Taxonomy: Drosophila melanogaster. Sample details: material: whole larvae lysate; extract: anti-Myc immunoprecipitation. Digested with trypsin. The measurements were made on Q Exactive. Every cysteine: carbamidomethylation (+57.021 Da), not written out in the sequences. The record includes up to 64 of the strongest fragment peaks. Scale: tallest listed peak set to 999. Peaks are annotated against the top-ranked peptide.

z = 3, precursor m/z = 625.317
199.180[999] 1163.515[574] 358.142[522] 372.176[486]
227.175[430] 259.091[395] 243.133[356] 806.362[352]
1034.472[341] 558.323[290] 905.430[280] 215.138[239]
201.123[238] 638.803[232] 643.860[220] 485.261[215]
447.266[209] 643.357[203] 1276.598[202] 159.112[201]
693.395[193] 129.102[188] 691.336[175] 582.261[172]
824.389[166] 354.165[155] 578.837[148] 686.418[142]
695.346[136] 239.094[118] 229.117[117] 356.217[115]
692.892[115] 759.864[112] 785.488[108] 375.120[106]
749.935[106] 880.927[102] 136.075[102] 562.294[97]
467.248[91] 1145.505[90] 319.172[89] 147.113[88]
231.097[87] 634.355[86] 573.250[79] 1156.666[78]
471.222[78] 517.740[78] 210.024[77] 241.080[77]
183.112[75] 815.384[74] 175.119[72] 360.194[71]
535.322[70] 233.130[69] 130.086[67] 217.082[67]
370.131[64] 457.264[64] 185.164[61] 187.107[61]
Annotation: {"175.12": "y1 +R", "319.17": "y3 +SG", "447.27": "y4 +K", "562.29": "y5 +D", "691.34": "y6 +E", "806.36": "y7 +D", "905.43": "y8 +V", "1034.47": "y9 +E", "517.74": "y9²⁺", "1163.52": "y10 +E", "582.26": "y10²⁺", "1276.60": "y11 +I", "638.80": "y11²⁺", "695.35": "y12²⁺ +L", "759.86": "y13²⁺ +E", "824.39": "y14²⁺ +E", "880.93": "y15²⁺ +L", "227.18": "b2 +IL", "356.22": "b3 +E", "485.26": "b4 +E", "1145.51": "y10-H2O", "573.25": "y10-H2O²⁺", "815.38": "y14-H2O²⁺", "467.25": "b4-H2O", "199.18": "a2", "457.26": "a4", "201.12": "int(EV-CO)", "215.14": "int(LE-CO)", "229.12": "int(EV)", "231.10": "int(EE-CO)", "241.08": "int(EE-H2O)", "243.13": "int(LE)", "259.09": "int(EE)", "354.17": "int(LEE-H2O)", "372.18": "int(LEE)"}
Best hit: ILEELIEEVDEDKSGR
Confidence: very strong, 99%
Calculated mass: 1872.9317 Da
Explained intensity: 67%
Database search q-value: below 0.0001
Species: Drosophila melanogaster
Neutral mass: 1872.929 Da
Order not fixed by the main ion series: S14-G15